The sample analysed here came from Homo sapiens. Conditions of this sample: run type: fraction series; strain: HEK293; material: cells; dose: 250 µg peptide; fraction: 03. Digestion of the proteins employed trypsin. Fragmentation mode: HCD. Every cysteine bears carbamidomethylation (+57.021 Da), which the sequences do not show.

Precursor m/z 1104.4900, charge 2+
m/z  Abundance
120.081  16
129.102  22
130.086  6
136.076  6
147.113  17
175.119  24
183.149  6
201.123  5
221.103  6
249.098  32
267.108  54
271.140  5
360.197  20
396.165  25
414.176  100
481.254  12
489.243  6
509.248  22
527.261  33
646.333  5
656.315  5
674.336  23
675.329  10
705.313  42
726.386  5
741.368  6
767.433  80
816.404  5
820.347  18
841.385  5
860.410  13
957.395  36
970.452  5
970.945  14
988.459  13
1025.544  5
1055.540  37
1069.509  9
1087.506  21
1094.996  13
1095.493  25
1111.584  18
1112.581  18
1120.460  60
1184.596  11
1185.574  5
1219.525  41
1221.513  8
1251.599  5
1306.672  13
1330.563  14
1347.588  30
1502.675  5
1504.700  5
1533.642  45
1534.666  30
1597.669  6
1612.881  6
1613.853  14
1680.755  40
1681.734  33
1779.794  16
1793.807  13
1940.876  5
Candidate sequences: {"EHFIFWQVYHDSEEGQR via the M+1 peak": 0.90}
Monoisotopic mass: 2205.9868 Da
Backbone bonds with an ion: 13 of 16
Protein match: UBX domain-containing protein 7 (UBXN7, O94888)
Protein's organism: Homo sapiens
Neutral mass: 2206.965 Da (M+1 peak)
Peaks accounted for: 120.081: imm F | 136.076: imm Y | 175.119: y(1) | 249.098: b(2)-H2O | 267.108: b(2) | 360.197: y(3) | 396.165: b(3)-H2O | 414.176: b(3) | 489.243: y(4) | 509.248: b(4)-H2O | 527.261: b(4) | 646.333: a(5) | 656.315: b(5)-H2O | 674.336: b(5) | 705.313: y(6) | 820.347: y(7) | 860.410: b(6) | 957.395: y(8) | 970.452: b(7)-H2O | 970.945: y(15)^2+ | 988.459: b(7) | 1069.509: b(8)-H2O | 1094.996: precursor-H2O^2+ | 1095.493: precursor-NH3^2+ | 1120.460: y(9) | 1219.525: y(10) | 1330.563: y(11)-NH3 | 1347.588: y(11) | 1502.675: b(11) | 1533.642: y(12) | 1680.755: y(13) | 1793.807: y(14) | 1940.876: y(15)